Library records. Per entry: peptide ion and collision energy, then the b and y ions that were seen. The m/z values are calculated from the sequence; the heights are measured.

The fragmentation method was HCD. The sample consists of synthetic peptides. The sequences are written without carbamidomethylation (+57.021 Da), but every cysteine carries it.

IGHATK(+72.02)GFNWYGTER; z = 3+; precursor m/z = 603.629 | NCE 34
Peak: 171.11 / 9 b2
Peak: 175.12 / 68 y1
Peak: 304.16 / 7 y2
Peak: 308.17 / 13 b3
Peak: 313.15 / 4 y5(2+)
Peak: 369.20 / 4 b7(2+)
Peak: 379.21 / 11 b4
Peak: 405.21 / 11 y3
Peak: 462.23 / 100 y4
Peak: 480.26 / 6 b5
Peak: 625.29 / 96 y5
Peak: 680.37 / 16 b6
Peak: 737.39 / 22 b7
Peak: 811.37 / 35 y6
Peak: 884.46 / 17 b8
Peak: 925.42 / 27 y7
Peak: 998.51 / 25 b9
Peak: 1184.58 / 4 b10

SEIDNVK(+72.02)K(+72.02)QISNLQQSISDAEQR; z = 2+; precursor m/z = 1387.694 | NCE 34
Peak: 175.12 / 100 y1
Peak: 303.18 / 44 y2
Peak: 503.26 / 62 y4
Peak: 658.30 / 48 b6
Peak: 705.32 / 35 y6
Peak: 905.43 / 57 y8
Peak: 1475.71 / 50 y13

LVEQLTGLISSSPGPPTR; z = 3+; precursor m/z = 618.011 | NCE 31
Peak: 175.12 / 19 y1
Peak: 213.16 / 16 b2
Peak: 235.64 / 17 y4(2+)
Peak: 264.15 / 3 y5(2+)
Peak: 276.17 / 1 y2
Peak: 312.68 / 43 y6(2+)
Peak: 342.20 / 6 b3
Peak: 356.19 / 5 y7(2+)
Peak: 373.22 / 6 y3
Peak: 470.27 / 24 y4
Peak: 499.77 / 2 y10(2+)
Peak: 527.29 / 23 y5
Peak: 583.34 / 8 b5
Peak: 584.82 / 1 y12(2+)
Peak: 624.35 / 100 y6
Peak: 684.39 / 3 b6
Peak: 711.38 / 13 y7
Peak: 741.41 / 25 b7
Peak: 798.41 / 26 y8
Peak: 854.50 / 29 b8
Peak: 885.44 / 38 y9
Peak: 967.58 / 6 b9
Peak: 998.53 / 7 y10
Peak: 1111.61 / 1 y11
Peak: 1168.63 / 3 y12
Peak: 1269.68 / 2 y13
Peak: 1382.75 / 1 b14
Peak: 1382.76 / 1 y14

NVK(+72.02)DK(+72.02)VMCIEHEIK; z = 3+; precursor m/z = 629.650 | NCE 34
Peak: 147.11 / 100 y1
Peak: 214.12 / 59 b2
Peak: 260.20 / 62 y2
Peak: 389.24 / 26 y3
Peak: 414.23 / 42 b3
Peak: 526.30 / 91 y4
Peak: 529.26 / 22 b4
Peak: 655.34 / 85 y5
Peak: 729.38 / 48 b5
Peak: 768.43 / 73 y6
Peak: 828.45 / 20 b6
Peak: 870.92 / 20 b13(2+)